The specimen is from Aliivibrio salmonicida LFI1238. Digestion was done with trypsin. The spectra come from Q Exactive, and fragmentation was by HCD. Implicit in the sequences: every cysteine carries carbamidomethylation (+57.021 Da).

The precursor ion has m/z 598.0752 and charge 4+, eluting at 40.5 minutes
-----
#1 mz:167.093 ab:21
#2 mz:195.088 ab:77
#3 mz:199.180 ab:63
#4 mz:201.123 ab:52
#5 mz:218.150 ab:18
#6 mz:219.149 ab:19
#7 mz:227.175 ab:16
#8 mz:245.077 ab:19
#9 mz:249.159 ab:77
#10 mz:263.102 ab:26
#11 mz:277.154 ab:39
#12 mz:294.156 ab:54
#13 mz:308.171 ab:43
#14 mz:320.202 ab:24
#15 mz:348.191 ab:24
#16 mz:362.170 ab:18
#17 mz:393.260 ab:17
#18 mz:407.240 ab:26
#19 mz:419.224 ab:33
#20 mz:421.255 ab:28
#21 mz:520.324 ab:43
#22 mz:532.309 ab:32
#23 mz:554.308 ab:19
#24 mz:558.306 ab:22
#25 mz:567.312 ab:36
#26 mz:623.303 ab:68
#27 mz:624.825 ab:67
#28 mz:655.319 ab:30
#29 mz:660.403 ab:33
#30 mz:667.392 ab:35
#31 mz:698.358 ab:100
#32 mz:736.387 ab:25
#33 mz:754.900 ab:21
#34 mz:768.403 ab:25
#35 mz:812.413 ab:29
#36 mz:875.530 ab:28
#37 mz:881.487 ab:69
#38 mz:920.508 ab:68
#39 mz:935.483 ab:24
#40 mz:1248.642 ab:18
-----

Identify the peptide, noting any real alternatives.
IIGHVFVDIFDEESKKLSNAK (confidence 99%)

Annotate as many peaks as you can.
- int(GH-CO), 167.09
- int(GH), 195.09
- a2+, 199.18
- y2-NH3+, 201.12
- y2+, 218.15
- b2+, 227.18
- int(DE), 245.08
- int(FD), 263.10
- int(GHV), 294.16
- int(IGH), 308.17
- int(FVD), 362.17
- a4+, 393.26
- int(IGHV), 407.24
- y4+, 419.22
- b4+, 421.26
- b5+, 520.32
- y5+, 532.31
- y10-H2O++, 558.31
- y10++, 567.31
- y11++, 624.83
- y6+, 660.40
- b6+, 667.39
- y12++, 698.36
- y13++, 754.90
- y14++, 812.41
- y8+, 875.53
- b8+, 881.49
- y16++, 935.48
- y11+, 1248.64
Likely interfering peptide: YLALLPYTDK, 2+, precursor 598.83. Ions: b2+ 277.15, b3+ 348.19, y5+ 623.30, y6+ 736.39, y8+ 920.51